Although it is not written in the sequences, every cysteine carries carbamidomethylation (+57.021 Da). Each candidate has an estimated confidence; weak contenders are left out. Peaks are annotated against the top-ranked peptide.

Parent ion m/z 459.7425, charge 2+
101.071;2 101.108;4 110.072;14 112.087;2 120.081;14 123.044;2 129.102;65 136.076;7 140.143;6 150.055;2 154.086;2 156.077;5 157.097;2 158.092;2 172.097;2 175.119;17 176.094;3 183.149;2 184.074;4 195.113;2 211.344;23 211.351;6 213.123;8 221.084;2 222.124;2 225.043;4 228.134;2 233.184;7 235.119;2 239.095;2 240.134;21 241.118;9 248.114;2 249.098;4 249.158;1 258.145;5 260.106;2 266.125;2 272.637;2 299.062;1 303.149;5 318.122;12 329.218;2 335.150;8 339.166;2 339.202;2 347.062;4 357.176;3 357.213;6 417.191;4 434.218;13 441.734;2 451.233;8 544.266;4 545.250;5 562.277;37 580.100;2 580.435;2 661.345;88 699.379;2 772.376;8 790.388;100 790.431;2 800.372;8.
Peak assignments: y6 at 790.388; y5 at 661.345; y4 at 562.277; b2-H2O at 240.134; y1 at 175.119; y3 at 434.218; y2-NH3 at 318.122; b2-NH3 at 241.118; y6-H2O at 772.376; y2 at 335.150; precursor-NH3++ at 451.233; b3 at 357.213; b2 at 258.145; y4-NH3 at 545.250; y3-NH3 at 417.191; y4-H2O at 544.266; a1 at 101.108; internal EVQ at 357.176; b3-H2O at 339.202; internal VC at 260.106; imm(Q) at 101.071; imm(R-NH3) at 112.087; internal VQ at 228.134; internal EVQ-H2O at 339.166; a3 at 329.218; y1-NH3 at 158.092
Top candidate: KEVQVCR (99%)
Mods: only the fixed ones; Formula: C37H67N13O12S; Share of listed intensity explained: 62%; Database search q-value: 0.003; Precursor neutral mass: 917.470 Da

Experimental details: The sample: material: paint reconstruction (mock-up). Proteolysis: trypsin. The data were collected using HCD fragmentation.